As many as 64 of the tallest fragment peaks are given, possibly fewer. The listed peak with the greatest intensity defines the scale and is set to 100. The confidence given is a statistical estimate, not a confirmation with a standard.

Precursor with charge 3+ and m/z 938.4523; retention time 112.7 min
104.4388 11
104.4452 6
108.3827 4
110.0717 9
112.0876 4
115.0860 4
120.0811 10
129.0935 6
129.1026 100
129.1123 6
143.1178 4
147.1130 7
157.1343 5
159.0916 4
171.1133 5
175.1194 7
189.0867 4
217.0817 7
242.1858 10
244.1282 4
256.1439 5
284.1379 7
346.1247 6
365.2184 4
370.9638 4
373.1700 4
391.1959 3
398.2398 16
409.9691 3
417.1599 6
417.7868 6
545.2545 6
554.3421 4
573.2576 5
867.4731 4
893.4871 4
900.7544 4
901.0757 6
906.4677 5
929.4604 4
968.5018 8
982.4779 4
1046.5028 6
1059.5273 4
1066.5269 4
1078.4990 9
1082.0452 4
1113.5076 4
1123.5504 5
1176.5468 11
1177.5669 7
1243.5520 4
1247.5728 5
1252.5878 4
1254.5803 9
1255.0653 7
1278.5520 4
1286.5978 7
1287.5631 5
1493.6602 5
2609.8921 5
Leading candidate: IKSEEAPWSSGLEFEGGNM[+15.9949]GHRPGPK
Assignment confidence: 90%
Modifications: oxidation on M19; Formula: C122H185N35O40S; Precursor error: +4.0 ppm; Cleavages seen: 9 of 25; Precursor neutral mass: 2812.335 Da
Ion assignments: 147.11 = y1; 398.24 = y4; 554.34 = y5; 1066.53 = y10; 1123.55 = y11; 1252.59 = y12; 1078.50 = y20^2+; 1286.60 = y24^2+; 900.75 = y25^3+; 242.19 = b2; 129.10 = y1-H2O; 1046.50 = y20-CH4SO^2+; 1254.58 = y24-CH4SO^2+; 346.12 = internal SEE; 417.16 = internal SEEA; 110.07 = Imm-H; 112.09 = Imm-R-NH3; 120.08 = Imm-F; 129.11 = Imm-R; 159.09 = Imm-W

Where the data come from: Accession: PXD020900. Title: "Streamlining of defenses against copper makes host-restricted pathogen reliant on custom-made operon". The sample was sourced from Bordetella bronchiseptica. The study examines how Bordetella species cope with copper excess. Bacteria grown in Stainer-Scholte medium with or without 2 mM CuSO4 were analysed by shotgun proteomics of soluble and insoluble fractions to find copper-induced proteins. Sample conditions: material: cells; medium: Stainer-Scholte medium. Protein cleavage by trypsin. The instrument in this experiment was Q Exactive.